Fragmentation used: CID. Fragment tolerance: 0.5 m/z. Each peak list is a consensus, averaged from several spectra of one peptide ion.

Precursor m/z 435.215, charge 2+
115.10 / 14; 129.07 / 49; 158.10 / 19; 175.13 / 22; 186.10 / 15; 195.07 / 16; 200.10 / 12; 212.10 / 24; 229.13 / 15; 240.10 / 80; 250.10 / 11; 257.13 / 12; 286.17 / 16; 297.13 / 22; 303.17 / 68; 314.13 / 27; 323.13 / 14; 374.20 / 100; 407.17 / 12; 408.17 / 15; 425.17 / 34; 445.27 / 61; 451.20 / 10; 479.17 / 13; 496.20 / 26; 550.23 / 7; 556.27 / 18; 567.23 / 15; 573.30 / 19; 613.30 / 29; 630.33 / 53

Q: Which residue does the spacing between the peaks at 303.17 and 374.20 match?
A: The residue mass of alanine (A) is 71.04, which matches the gap of 71.03.

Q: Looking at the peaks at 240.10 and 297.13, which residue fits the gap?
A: Gap: 57.03 | Match: glycine (G) | Residue mass: 57.02

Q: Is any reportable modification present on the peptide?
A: Yes, the peptide has cyclisation to pyroglutamate on Q1.

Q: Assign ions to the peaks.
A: y1-NH3 158.10; y1 175.13; a2 212.10; y2-NH3 229.13; b2 240.10; y3-NH3 286.17; b3 297.13; y3 303.17; y4 374.20; b4-H2O 407.17; b4-NH3 408.17; b4 425.17; y5 445.27; b5-NH3 479.17; b5 496.20; b6-NH3 550.23; y6-NH3 556.27; b6 567.23; y6 573.30; y7-NH3 613.30; y7 630.33

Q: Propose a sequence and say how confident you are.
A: Q(pyro)QGQAAGAR
Reliability: firm, 99%

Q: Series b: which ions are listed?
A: b2, b3, b4, b5 and b6.

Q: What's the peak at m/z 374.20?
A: The identity of the m/z 374.20 peak is y4: the last 4 residues (AGAR), charge 1+.

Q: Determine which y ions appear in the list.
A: y1, y3, y4, y5, y6 and y7.